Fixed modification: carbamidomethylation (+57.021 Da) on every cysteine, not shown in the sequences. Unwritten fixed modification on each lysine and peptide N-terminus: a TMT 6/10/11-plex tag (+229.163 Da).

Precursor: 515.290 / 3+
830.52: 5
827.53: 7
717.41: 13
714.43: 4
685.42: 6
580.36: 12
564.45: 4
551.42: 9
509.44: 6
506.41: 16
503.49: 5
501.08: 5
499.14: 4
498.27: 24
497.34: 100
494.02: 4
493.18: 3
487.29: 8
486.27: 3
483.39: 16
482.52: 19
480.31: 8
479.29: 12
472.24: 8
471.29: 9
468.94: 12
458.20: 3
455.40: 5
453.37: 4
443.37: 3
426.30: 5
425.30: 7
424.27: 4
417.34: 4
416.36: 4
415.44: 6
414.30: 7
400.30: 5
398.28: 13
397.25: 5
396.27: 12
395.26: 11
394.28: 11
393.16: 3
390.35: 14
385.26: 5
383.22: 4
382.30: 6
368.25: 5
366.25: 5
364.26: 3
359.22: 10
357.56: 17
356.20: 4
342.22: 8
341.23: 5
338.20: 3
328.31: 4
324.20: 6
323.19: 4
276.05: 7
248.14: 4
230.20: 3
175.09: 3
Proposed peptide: AIHYLHYIER
Reliability: 99%
Chemical formula: C70[13C]4H111N18[15N]O17 | Theoretical neutral mass: 1542.8510 Da | Protein: Small ribosomal subunit protein uS5m (Mrps5, Q99N87) | Protein positions: 277-286
Fragment annotation:
175.09,y1
359.22,y5^2+
396.27,b2-H2O
417.34,y3
497.34,y7^2+
551.42,b3
580.36,y4
714.43,b4
717.41,y5
827.53,b5
830.52,y6

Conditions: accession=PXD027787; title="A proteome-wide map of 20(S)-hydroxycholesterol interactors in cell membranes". Origin (species): Mus musculus. The sample: strain: NIH3T3; material: cell lysate; extract: biotinylated 20(S)-hydroxycholesterol probe pulldown; method: TMT6plex labelling, real-time search. The peptides result from digestion with trypsin. Spectra were acquired by CID fragmentation. Fragment tolerance: 0.5 m/z.